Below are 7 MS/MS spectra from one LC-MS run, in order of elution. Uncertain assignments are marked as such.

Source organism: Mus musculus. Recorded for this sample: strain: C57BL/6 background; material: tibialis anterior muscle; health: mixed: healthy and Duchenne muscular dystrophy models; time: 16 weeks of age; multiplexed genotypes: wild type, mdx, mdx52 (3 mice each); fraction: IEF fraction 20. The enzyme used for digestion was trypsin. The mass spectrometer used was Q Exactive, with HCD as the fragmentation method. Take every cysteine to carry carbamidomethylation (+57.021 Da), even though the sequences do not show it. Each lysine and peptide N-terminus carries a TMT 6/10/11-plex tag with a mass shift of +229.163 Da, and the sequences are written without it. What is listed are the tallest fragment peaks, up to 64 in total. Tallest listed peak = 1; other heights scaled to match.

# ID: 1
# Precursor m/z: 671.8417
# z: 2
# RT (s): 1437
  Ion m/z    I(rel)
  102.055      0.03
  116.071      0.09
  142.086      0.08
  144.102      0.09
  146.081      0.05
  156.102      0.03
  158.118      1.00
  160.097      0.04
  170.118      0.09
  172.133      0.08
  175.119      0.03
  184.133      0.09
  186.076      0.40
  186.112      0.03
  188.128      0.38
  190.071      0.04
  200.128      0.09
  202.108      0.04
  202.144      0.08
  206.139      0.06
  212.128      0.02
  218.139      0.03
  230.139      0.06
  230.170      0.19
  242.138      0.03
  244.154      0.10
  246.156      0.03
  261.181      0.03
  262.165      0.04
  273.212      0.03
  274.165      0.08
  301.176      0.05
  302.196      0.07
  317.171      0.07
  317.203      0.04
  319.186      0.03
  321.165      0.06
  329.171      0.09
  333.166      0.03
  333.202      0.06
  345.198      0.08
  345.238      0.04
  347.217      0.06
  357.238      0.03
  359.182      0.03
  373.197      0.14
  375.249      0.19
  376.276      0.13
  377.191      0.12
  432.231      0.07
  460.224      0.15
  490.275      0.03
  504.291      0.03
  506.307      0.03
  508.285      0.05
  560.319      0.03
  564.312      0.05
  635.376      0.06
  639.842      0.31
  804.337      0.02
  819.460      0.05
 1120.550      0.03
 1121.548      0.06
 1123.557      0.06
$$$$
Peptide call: unidentified
Observed mass: 1341.669 Da

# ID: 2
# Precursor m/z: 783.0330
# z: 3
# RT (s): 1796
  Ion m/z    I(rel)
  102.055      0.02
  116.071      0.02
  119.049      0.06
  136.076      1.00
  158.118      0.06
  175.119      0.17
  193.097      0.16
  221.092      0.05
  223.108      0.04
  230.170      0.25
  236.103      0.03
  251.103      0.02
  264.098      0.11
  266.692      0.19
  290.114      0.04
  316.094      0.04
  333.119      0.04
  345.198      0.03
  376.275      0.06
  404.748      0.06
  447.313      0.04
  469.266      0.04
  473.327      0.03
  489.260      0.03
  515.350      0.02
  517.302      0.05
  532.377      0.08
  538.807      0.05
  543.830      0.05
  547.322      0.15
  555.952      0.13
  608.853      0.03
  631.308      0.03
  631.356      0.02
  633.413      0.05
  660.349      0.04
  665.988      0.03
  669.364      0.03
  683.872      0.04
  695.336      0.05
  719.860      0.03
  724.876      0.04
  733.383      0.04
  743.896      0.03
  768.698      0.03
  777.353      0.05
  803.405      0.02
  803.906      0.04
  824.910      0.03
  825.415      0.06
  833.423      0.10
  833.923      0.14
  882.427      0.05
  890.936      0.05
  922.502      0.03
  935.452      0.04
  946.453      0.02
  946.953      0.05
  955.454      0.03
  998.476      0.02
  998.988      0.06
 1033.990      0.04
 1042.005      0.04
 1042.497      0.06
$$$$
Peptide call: not identified
Observed mass: 2346.077 Da

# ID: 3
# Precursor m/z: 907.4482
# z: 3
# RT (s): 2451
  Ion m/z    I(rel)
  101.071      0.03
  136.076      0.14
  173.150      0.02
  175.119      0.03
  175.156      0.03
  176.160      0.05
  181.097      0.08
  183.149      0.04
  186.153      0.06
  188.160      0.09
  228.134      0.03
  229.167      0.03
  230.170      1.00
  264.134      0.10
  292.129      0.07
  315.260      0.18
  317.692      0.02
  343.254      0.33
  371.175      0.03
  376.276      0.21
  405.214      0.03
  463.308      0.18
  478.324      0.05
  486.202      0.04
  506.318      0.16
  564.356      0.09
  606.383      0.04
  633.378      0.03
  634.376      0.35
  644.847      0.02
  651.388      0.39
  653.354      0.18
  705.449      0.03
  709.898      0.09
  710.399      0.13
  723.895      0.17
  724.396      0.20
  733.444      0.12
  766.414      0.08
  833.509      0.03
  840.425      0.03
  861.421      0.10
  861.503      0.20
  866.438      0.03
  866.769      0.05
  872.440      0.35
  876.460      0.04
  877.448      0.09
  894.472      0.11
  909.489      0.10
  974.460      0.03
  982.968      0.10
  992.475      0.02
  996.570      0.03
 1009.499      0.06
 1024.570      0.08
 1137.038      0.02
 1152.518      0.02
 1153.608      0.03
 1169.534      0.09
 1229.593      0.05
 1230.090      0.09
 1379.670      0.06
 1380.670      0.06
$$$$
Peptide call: not identified
Observed mass: 2719.323 Da

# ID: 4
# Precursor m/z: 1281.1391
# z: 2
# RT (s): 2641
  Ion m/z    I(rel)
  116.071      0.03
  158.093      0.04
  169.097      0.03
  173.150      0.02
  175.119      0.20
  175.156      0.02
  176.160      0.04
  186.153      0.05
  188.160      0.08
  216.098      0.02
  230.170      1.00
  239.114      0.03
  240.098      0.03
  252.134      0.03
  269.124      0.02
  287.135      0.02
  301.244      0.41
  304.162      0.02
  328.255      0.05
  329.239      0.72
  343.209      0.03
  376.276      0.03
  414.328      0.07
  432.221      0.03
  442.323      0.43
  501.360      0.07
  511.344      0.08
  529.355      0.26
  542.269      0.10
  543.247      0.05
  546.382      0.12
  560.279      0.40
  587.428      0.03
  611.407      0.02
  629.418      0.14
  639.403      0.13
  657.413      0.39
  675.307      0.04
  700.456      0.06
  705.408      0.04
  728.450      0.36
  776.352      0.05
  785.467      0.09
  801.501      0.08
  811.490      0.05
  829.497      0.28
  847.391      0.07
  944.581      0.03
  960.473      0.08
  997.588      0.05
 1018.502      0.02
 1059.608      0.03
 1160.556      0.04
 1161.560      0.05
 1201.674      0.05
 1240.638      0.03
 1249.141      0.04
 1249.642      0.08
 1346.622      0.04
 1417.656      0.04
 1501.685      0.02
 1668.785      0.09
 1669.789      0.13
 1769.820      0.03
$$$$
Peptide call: VLSQATPAM[+15.9949]AGEAELATDQQER - high, 99%
Explained intensity: 87% | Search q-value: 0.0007 | Observed mass: 2560.264 Da
Explained peaks:
y1-NH3	158.093
internal PA	169.097
y1	175.119
internal SQ	216.098
intact tag	230.170
y2-NH3	287.135
a1	301.244
y2	304.162
b1	329.239
a2	414.328
y3	432.221
b2	442.323
a3	501.360
b3-H2O	511.344
b3	529.355
y4-H2O	542.269
y4-NH3	543.247
y4	560.279
a4	629.418
b4-H2O	639.403
b4	657.413
y5	675.307
a5	700.456
b5	728.450
y6	776.352
a6	801.501
b6-H2O	811.490
b6	829.497
y7	847.391
y8	960.473
b8	997.588
y10	1160.556
y10 isotope	1161.560
prec-CH4SO++	1249.141
prec-CH4SO++ isotope	1249.642
y12	1346.622
y13	1417.656
y16-CH4SO	1668.785
y16-CH4SO isotope	1669.789
y17-CH4SO	1769.820

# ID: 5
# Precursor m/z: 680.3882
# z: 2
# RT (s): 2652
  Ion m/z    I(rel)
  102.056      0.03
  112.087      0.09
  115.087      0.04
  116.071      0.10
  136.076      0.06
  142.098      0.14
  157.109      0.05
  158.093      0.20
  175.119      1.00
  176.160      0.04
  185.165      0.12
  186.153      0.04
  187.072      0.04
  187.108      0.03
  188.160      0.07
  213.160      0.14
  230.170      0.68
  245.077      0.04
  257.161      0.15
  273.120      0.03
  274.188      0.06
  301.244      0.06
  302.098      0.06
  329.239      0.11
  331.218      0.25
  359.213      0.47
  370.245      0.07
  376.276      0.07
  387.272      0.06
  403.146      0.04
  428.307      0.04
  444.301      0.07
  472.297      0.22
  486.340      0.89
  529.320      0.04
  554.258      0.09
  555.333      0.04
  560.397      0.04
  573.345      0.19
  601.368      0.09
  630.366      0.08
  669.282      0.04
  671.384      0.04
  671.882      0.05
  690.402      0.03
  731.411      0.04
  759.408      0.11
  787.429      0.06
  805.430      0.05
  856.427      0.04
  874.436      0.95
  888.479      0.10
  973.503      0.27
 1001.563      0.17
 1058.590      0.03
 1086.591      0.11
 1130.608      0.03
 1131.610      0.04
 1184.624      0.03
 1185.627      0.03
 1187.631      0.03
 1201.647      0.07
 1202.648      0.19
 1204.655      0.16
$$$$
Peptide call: ELTGEDVLVR - high, 99%
Explained intensity: 81% | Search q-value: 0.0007 | Observed mass: 1358.762 Da
Explained peaks:
immonium E	102.056
immonium R-NH3	112.087
y1-H2O	157.109
y1-NH3	158.093
y1	175.119
internal VL-CO	185.165
internal GE	187.072
internal VL	213.160
intact tag	230.170
internal ED	245.077
y2-NH3	257.161
y2	274.188
internal GED	302.098
a1	331.218
b1	359.213
y3-NH3	370.245
y3	387.272
internal TGED	403.146
a2	444.301
b2	472.297
y4	486.340
b3-H2O	555.333
b3	573.345
y5	601.368
b4	630.366
prec-H2O++	671.384
prec-H2O++ isotope	671.882
a5	731.411
b5	759.408
y7	787.429
b6-H2O	856.427
b6	874.436
y8	888.479
b7	973.503
y9	1001.563
a8	1058.590
b8	1086.591
Probable co-eluting peptide: VVFDDTYDR (2+), giving b2 428.307, y4 554.258, y5 669.282, b4 690.402, b5 805.430

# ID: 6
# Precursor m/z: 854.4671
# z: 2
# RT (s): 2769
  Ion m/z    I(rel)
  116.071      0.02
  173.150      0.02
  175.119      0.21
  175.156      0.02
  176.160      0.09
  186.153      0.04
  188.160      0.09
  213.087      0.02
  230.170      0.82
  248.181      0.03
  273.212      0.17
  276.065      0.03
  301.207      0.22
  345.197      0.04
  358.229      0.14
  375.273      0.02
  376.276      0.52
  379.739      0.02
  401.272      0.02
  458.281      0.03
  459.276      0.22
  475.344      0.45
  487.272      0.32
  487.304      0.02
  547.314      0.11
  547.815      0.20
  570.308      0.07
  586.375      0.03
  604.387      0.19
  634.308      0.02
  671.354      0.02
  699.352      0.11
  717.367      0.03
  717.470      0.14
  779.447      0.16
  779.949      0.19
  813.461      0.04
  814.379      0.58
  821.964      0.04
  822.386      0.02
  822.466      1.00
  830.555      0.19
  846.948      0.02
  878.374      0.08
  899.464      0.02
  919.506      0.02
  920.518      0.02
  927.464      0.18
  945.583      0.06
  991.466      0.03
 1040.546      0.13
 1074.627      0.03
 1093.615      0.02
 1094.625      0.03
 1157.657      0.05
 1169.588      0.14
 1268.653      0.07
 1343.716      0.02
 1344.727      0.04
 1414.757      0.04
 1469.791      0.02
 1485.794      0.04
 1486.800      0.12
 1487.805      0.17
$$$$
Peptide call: AGEM[+15.9949]EDILEVK - high, 99%
Explained intensity: 74% | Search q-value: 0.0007 | Observed mass: 1706.920 Da
Explained peaks:
intact tag	230.170
a1	273.212
b1	301.207
b2	358.229
y1	376.276
a3	459.276
y2	475.344
b3	487.272
b4-CH4SO	570.308
y3-H2O	586.375
y3	604.387
b4	634.308
b5-CH4SO	699.352
y4	717.470
b6-CH4SO	814.379
prec-CH4SO++	822.466
y5	830.555
b6	878.374
b7-CH4SO	927.464
y6	945.583
b7	991.466
b8-CH4SO	1040.546
y7	1074.627
y8-CH4SO	1157.657
b9-CH4SO	1169.588
b10-CH4SO	1268.653

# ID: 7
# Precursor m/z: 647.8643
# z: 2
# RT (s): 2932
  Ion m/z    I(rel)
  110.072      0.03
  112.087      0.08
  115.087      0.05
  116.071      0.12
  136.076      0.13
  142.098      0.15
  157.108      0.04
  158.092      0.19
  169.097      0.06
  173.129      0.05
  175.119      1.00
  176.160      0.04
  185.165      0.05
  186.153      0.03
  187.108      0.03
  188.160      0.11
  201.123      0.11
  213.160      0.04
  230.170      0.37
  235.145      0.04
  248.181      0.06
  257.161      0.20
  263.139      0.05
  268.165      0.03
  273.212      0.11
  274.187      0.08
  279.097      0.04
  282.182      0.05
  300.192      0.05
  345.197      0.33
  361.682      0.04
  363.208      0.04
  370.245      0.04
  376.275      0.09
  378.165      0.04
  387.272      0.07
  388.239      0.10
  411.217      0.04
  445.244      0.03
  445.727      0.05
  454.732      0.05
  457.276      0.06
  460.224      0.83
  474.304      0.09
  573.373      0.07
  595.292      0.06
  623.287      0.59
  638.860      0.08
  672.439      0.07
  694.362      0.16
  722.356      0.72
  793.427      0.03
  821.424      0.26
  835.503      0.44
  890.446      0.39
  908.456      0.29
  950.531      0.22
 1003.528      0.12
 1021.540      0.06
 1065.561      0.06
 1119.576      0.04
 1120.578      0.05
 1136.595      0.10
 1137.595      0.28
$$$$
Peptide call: DDYVVSLVR - high, 99%
Explained intensity: 82% | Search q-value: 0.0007 | Observed mass: 1293.714 Da
Explained peaks:
immonium R-NH3	112.087
immonium Y	136.076
y1-H2O	157.108
y1-NH3	158.092
internal VS-H2O	169.097
internal SL-CO	173.129
y1	175.119
internal LV-CO	185.165
internal VS	187.108
internal SL	201.123
internal LV	213.160
intact tag	230.170
internal YV-CO	235.145
y2-NH3	257.161
internal YV	263.139
y2	274.187
internal DY	279.097
internal VSL-H2O	282.182
internal VSL	300.192
b1	345.197
y3-NH3	370.245
internal DYV	378.165
y3	387.272
y4-NH3	457.276
b2	460.224
y4	474.304
y5	573.373
a3	595.292
b3	623.287
prec-H2O++	638.860
y6	672.439
a4	694.362
b4	722.356
a5	793.427
b5	821.424
y7	835.503
b6-H2O	890.446
b6	908.456
y8	950.531
b7-H2O	1003.528
b7	1021.540